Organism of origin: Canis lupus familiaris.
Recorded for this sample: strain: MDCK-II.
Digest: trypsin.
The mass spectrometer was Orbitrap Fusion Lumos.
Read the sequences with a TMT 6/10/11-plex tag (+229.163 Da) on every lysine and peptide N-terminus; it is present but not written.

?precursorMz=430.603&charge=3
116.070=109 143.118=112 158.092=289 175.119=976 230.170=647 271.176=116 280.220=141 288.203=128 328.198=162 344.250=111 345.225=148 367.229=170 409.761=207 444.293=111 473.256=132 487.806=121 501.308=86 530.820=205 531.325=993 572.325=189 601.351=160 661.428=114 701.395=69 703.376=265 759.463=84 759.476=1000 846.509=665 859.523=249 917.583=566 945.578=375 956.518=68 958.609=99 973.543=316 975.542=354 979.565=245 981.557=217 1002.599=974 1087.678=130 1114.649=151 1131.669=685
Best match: KGDSVGLR, probability 99%
Theoretical neutral mass: 1288.7869 Da | Bond coverage: 6 of 7 | Order not shown by the fragments: G2-D3
Ion assignments: y1-NH3 (158.092) | y1 (175.119) | tag ion (230.170) | y2-NH3 (271.176) | y2 (288.203) | y3-NH3 (328.198) | y3 (345.225) | y4 (444.293) | y5 (531.325) | y7 (703.376) | b3 (759.476) | b4 (846.509) | a5 (917.583) | b5 (945.578) | b6 (1002.599)